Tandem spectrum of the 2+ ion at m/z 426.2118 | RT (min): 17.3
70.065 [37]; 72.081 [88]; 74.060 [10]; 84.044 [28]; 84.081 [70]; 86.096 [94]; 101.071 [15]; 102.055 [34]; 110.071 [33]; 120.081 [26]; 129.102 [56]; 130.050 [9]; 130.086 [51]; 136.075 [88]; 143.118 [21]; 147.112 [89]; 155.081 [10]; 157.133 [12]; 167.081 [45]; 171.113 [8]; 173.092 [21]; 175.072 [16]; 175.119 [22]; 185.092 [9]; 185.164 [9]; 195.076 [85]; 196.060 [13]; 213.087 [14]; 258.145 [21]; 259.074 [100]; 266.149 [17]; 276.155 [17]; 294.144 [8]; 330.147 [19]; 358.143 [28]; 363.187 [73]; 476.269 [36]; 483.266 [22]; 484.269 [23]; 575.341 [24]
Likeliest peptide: EM[+15.9949]VLSEK
Assignment confidence: 99%
Modifications: oxidation on M2
Molecular formula: C35H62N8O14S
Monoisotopic mass: 850.4106 Da
Explained intensity: 59%
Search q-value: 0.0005
Fragment ions:
70.065 [37] unknown; 72.081 [88] V immonium; 74.060 [10] unknown; 84.044 [28] E-18 immonium; 84.081 [70] K-17 immonium; 86.096 [94] L/I immonium; 101.071 [15] unknown; 102.055 [34] a1; 110.071 [33] unknown; 120.081 [26] unknown; 129.102 [56] y1-18; 130.050 [9] unknown; 130.086 [51] y1-17; 136.075 [88] unknown; 143.118 [21] unknown; 147.112 [89] y1; 155.081 [10] unknown; 157.133 [12] unknown; 167.081 [45] unknown; 171.113 [8] unknown; 173.092 [21] unknown; 175.072 [16] unknown; 175.119 [22] unknown; 185.092 [9] unknown; 185.164 [9] unknown; 195.076 [85] unknown; 196.060 [13] unknown; 213.087 [14] b2-64; 258.145 [21] y2-18; 259.074 [100] b2-18; 266.149 [17] unknown; 276.155 [17] y2; 294.144 [8] unknown; 330.147 [19] unknown; 358.143 [28] b3-18; 363.187 [73] y3; 476.269 [36] y4; 483.266 [22] unknown; 484.269 [23] unknown; 575.341 [24] y5

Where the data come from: Organisms in this study: Caenorhabditis elegans and Homo sapiens. Digestion was done with trypsin. Instrument: Q Exactive HF; fragmentation: HCD.